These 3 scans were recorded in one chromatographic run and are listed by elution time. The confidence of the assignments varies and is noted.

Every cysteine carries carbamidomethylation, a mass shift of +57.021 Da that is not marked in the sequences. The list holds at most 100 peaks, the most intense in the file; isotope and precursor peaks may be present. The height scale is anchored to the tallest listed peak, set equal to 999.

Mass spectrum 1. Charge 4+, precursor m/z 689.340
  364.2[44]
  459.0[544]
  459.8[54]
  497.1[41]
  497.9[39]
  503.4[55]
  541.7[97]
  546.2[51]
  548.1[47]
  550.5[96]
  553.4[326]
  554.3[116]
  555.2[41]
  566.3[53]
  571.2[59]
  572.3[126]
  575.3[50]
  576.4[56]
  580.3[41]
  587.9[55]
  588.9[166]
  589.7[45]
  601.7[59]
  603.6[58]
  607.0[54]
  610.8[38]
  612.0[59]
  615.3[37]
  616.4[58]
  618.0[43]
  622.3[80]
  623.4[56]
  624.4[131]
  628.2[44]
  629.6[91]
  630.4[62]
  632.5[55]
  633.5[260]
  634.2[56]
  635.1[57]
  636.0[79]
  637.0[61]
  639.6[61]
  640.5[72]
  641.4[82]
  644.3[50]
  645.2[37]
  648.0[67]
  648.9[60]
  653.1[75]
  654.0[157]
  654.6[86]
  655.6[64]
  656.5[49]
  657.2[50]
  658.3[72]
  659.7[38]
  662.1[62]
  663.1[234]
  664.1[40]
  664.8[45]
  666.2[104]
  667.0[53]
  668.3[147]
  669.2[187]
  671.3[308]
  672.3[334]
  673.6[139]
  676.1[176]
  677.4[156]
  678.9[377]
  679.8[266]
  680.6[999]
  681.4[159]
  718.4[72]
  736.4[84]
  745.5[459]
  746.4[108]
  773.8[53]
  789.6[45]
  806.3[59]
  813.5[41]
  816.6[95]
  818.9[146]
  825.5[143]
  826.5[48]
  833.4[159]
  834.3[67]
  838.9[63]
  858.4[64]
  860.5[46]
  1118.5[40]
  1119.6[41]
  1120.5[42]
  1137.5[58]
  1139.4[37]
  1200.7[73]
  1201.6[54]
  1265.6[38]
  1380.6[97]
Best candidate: KLPTDYDPSTFDPTAPPSRPPPSDR [98%]
Order taken from the database: K1-Y6, P8-T10, P13-T14, P16-R19, P21-R25
Peak annotations: 459.0 y13(3+); 745.5 y14(2+); 678.9 y13-18(2+); 553.4 y10(2+) or y5-18; 633.5 b11(2+); 588.9 y11(2+); 833.4 b7; 668.3 y6; 818.9 y15(2+); 825.5 b15(2+); 1380.6 b12; 736.4 y14-18(2+); 641.4 y18(3+); 718.4 b6; 834.3 b7 M+1; 571.2 y5; 1118.5 b10; 1265.6 b11

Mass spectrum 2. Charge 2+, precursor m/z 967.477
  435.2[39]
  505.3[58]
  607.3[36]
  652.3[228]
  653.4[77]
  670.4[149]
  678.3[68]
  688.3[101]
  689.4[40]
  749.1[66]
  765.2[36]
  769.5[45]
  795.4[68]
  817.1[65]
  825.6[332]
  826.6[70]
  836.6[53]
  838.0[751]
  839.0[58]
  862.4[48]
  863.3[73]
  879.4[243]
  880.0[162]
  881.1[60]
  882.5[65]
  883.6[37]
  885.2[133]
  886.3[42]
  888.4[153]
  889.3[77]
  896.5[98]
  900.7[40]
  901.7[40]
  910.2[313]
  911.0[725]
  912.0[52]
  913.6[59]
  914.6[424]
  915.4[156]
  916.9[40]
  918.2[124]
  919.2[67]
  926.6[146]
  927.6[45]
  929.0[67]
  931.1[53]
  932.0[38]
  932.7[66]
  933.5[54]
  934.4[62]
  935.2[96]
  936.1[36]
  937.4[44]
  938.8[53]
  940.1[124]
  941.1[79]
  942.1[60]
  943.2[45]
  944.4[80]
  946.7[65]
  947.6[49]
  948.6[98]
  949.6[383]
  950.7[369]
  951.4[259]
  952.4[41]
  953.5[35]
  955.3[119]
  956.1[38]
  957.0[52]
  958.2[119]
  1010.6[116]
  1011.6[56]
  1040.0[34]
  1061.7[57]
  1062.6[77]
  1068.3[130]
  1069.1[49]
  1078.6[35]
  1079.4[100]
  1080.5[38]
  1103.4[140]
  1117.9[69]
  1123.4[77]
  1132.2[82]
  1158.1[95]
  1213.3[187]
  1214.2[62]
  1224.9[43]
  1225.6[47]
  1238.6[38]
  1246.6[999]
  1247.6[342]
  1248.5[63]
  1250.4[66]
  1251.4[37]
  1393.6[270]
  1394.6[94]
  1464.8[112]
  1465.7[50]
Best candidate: ASTPIAFPATDLAADSGSGGK [80%]
Peak annotations: 1246.6 y14; 838.0 y18(2+); 1247.6 y14 M+1; 1393.6 y15; 888.4 y19(2+); 670.4 b7-18; 1464.8 y16; 688.3 b7; 1394.6 y15 M+1; 678.3 y8; 1465.7 y16 M+1; 862.4 y10; 689.4 b7 M+1; 1238.6 b13-18; 607.3 y7; 1078.6 y12

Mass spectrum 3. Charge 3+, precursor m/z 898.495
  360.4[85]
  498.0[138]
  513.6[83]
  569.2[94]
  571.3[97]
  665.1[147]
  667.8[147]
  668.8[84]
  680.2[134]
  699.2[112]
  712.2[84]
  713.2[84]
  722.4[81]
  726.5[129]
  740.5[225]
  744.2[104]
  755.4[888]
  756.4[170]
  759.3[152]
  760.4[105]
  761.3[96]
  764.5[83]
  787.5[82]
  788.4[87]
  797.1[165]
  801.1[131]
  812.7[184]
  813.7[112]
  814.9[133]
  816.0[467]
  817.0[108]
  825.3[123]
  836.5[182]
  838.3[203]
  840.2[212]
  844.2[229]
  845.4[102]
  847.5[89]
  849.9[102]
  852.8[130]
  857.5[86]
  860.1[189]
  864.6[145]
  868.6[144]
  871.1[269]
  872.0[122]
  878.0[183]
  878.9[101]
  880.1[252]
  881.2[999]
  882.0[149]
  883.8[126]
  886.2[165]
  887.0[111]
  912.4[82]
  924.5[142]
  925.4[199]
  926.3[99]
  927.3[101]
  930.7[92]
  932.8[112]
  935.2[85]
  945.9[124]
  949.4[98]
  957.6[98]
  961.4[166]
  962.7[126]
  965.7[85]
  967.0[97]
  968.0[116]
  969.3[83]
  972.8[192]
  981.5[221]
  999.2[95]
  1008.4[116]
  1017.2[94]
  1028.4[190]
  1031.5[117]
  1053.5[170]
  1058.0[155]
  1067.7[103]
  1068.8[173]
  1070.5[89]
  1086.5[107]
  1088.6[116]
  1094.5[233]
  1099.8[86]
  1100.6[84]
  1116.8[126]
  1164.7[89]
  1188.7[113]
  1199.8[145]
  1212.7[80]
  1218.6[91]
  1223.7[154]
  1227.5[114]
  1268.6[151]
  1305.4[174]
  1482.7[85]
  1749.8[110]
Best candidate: unidentified

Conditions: Proteins were proteolysed with trypsin. For these spectra the fragmentation method was CID. The fragment scans are low resolution (about ±0.5 m/z).